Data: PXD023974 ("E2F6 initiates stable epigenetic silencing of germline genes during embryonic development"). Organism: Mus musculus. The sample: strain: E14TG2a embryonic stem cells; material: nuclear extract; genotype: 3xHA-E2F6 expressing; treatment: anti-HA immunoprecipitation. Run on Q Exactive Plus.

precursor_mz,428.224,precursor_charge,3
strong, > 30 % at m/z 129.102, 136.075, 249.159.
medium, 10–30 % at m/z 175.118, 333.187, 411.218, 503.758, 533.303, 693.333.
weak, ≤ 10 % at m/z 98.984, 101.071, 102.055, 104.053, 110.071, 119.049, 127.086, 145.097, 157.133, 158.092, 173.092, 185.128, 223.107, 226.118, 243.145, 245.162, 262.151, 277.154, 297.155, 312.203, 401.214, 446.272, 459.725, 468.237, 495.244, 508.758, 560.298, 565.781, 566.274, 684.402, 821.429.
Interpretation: YLANKC(cam)SIASR 0.99
Molecular formula: C54H91N17O17S
Explained intensity: 72%
Bonds covered: 10 of 10
Source protein: Nucleolar protein 56 (Nop56, Q9D6Z1)
Position in protein: 371-381
Organism: Mus musculus
Observed mass: 1281.650 Da
Residues whose order the peaks leave open: none
Fragment ions:
mz,ion
175.118,y1
262.151,y2
333.187,y3
446.272,y4
533.303,y5
693.333,y6
821.429,y7
411.218,y7++
468.237,y8++
503.758,y9++
560.298,y10++
277.154,b2
158.092,y1-NH3
459.725,y8-NH3++
495.244,y9-NH3++
249.159,a2
157.133,int(LA-CO)
185.128,int(LA)
243.145,int(NK)
136.075,Y immonium